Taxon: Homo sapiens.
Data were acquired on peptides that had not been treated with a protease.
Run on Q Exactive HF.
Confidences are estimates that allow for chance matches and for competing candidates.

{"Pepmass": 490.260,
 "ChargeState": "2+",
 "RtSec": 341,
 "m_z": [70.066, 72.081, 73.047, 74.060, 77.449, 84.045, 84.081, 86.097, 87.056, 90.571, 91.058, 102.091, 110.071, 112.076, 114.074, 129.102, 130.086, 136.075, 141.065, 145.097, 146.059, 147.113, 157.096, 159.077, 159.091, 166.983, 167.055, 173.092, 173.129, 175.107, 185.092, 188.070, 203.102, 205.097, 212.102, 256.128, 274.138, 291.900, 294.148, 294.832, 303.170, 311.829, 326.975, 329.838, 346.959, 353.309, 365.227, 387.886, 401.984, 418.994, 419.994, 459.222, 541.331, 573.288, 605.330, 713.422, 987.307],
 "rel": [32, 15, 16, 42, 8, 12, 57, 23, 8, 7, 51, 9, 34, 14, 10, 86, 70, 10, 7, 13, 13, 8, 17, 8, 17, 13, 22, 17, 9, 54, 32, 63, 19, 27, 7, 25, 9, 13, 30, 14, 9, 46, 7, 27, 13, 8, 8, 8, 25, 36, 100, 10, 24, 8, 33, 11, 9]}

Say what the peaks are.
147.113 (y1 +K), 294.148 (y2 +M(ox)), 605.330 (y5 +PTI), 303.170 (y5^2), 203.102 (b2 +TT), 274.138 (b3 +A), 573.288 (b6 +TPT), 129.102 (y1-18), 130.086 (y1-17), 541.331 (y5-64), 713.422 (y7-64), 185.092 (b2-18), 256.128 (b3-18), 74.060 (a1), 175.107 (a2), 70.066 (imm P), 84.081 (imm K-17), 86.097 (imm L/I)

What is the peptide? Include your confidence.
- TTATPTIM(ox)K: 99%